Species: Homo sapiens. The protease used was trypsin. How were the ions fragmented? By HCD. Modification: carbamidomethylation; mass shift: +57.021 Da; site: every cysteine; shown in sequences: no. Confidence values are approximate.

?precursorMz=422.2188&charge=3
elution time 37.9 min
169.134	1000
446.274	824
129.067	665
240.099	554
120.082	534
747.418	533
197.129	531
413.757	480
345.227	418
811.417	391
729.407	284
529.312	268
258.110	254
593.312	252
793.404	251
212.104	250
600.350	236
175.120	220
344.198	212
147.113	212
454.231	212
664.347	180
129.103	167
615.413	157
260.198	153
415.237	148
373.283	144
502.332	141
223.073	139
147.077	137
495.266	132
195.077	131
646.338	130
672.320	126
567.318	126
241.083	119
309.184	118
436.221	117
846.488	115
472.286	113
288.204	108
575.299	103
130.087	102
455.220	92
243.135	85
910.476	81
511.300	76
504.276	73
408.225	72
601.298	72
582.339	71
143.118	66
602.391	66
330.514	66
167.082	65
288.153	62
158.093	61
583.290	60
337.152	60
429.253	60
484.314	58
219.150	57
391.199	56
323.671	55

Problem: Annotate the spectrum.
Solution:
Imm-F	120.082
y1-17	158.093
int(PV-28)	169.134
y1	175.120
int(PV)	197.129
b2-18	240.099
b2-17	241.083
b2	258.110
y5-18^2	288.153
y2	288.204
y6-18^2	323.671
b3-18	337.152
int(PVF)	344.198
y3	345.227
int(PVFA)	415.237
b4-18	436.221
y4	446.274
b4	454.231
y9-18^2	495.266
y9^2	504.276
y5-64	529.312
y5-18	575.299
b5-18	583.290
y5	593.312
y6-64	600.350
b5	601.298
y6-18	646.338
y6	664.347
y7-64	747.418
y7-18	793.404
y7	811.417
y8-64	846.488
y8	910.476

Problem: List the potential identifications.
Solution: EQPVFAM[+15.9949]TGLR [very high, 99%]

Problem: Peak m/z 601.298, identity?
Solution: The signal at m/z 601.298 is annotated b5: the first 5 residues (EQPVF), charge 1+.

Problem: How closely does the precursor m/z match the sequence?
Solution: A theoretical m/z of 422.2167 puts the error at +5.1 ppm.

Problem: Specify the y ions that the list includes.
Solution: y1, y2, y3, y4, y5, y6, y7, y8 and y9.

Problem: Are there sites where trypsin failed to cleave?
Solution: Zero missed sites.